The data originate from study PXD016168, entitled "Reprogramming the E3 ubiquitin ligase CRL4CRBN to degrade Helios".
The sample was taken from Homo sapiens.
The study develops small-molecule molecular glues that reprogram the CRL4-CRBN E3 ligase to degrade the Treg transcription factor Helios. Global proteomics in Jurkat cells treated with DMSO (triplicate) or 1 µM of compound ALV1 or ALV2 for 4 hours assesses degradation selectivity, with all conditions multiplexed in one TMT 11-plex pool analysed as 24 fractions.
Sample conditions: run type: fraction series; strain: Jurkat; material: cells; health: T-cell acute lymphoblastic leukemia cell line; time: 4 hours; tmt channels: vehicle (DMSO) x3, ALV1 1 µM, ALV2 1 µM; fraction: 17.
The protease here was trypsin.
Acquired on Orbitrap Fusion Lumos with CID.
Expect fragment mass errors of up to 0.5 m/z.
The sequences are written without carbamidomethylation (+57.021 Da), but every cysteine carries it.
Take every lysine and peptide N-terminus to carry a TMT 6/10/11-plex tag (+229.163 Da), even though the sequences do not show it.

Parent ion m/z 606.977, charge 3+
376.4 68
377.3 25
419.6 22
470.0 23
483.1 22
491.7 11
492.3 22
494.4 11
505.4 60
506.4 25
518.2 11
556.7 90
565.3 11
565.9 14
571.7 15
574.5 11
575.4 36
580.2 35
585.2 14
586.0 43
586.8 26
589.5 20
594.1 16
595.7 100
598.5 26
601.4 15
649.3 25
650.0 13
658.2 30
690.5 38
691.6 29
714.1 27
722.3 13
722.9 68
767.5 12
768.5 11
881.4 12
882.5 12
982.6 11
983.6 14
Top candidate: TYLCNTM[Oxidation]GQEK
Match confidence: near certain
Other candidates: none close
Theoretical neutral mass: 1817.9058 Da | Share of listed intensity explained: 47% | Bonds covered: 8 of 10 | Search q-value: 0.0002 | From protein: Zinc finger MYM-type protein 1 (ZMYM1, Q5SVZ6) | Position in protein: 1095-1105 | Species: Homo sapiens | Measured neutral mass: 1817.909 Da | Order taken from the database: T1-Y2, L3-C4
Peak assignments: 376.4 -> y1, 505.4 -> y2, 690.5 -> y4, 419.6 -> y5^2, 470.0 -> y6^2, 494.4 -> b2, 767.5 -> b4, 881.4 -> b5, 982.6 -> b6, 491.7 -> b6^2, 565.3 -> b7^2, 594.1 -> b8^2, 658.2 -> b9^2, 722.3 -> b10^2, 589.5 -> b3-H2O, 556.7 -> b7-H2O^2, 601.4 -> precursor-H2O^3, 377.3 -> y1 13C, 506.4 -> y2 13C